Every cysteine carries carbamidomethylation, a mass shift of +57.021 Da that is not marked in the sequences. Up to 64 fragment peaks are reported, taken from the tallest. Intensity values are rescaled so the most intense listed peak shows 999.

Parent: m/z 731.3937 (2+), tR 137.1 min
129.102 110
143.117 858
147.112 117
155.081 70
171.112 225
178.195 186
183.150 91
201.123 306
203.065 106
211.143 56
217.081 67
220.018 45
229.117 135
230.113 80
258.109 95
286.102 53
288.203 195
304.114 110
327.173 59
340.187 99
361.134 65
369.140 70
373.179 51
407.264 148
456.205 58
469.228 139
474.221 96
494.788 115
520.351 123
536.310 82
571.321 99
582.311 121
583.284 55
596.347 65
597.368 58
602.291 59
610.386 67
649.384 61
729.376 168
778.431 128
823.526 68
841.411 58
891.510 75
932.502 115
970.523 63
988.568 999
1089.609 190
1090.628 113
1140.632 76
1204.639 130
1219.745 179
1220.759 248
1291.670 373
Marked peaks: 147.112 (y_1 +K), 407.264 (y_3 +FL), 520.351 (y_4 +I), 649.384 (y_5 +E), 778.431 (y_6 +E), 891.510 (y_7 +L), 988.568 (y_8 +P), 494.788 (y_8++), 1089.609 (y_9 +T), 1204.639 (y_10 +D), 1291.670 (y_11 +S), 171.112 (b_2 +GI), 474.221 (b_5 +SDT), 129.102 (y_1-H2O), 536.310 (y_9-H2O++), 456.205 (b_5-H2O), 143.117 (a_2), 183.150 (internal PL-CO), 201.123 (internal IS), 203.065 (internal SD), 211.143 (internal PL), 217.081 (internal DT), 286.102 (internal SDT-H2O), 304.114 (internal SDT), 340.187 (internal PLE), 469.228 (internal PLEE), 582.311 (internal PLEEI), 729.376 (internal PLEEIF)
Possible identities:
#1 GISDTPLEEIFLK (confidence 99%)
Molecular formula: C67H108N14O22
Error: -2.3 ppm
Bond coverage: 10 of 12
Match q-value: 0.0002
Source protein: Retinal-specific phospholipid-transporting ATPase ABCA4 (ABCA4, P78363)
Location: 1263-1275
Species: Homo sapiens
Neutral mass: 1460.773 Da

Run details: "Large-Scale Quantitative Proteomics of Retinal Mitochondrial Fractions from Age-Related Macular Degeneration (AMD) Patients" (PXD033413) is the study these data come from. Species sampled: Homo sapiens. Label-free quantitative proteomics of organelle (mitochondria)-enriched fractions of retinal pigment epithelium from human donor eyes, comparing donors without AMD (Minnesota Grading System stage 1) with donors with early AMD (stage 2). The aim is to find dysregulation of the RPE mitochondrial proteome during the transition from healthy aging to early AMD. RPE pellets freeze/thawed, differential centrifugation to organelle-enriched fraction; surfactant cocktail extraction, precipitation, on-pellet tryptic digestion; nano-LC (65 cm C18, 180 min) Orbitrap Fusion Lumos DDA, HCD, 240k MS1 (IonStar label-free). Proteolysis was carried out with trypsin. The data come from Orbitrap Fusion Lumos.